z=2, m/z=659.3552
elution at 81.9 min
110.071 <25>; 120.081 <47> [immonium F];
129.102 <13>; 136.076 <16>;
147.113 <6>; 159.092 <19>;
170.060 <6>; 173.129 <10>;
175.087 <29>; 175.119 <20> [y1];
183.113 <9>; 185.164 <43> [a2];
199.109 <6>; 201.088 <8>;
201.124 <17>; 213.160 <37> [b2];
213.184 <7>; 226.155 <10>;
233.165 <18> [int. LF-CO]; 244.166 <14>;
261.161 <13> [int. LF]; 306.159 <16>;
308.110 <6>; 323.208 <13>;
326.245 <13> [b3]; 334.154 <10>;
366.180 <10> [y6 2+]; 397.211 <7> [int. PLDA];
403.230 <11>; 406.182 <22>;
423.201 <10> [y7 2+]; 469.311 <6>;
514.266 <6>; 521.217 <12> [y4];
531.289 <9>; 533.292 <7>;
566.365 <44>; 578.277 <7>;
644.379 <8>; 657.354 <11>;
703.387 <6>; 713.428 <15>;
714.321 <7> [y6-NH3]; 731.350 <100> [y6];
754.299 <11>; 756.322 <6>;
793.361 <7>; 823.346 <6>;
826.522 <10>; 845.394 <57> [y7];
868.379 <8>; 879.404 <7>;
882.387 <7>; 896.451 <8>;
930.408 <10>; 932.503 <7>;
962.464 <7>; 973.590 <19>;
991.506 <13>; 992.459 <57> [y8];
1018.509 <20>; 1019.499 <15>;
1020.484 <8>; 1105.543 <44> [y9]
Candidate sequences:
1. VILFNPLDAC(+57.02)R (almost certain, 99%)
Modified residues: carbamidomethylation on C10
Formula: C59H96N16O16S
Precursor mass error: +3.6 ppm
Bonds covered: 6 of 10
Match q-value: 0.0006
Protein: Stonin-2 (Ston2, D4AB66)
Neutral mass: 1316.696 Da

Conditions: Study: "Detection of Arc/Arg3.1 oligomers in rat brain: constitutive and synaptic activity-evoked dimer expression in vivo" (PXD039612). Species sampled: Rattus norvegicus. The protease used was trypsin. The spectra come from Orbitrap Exploris 480, and fragmentation was by HCD.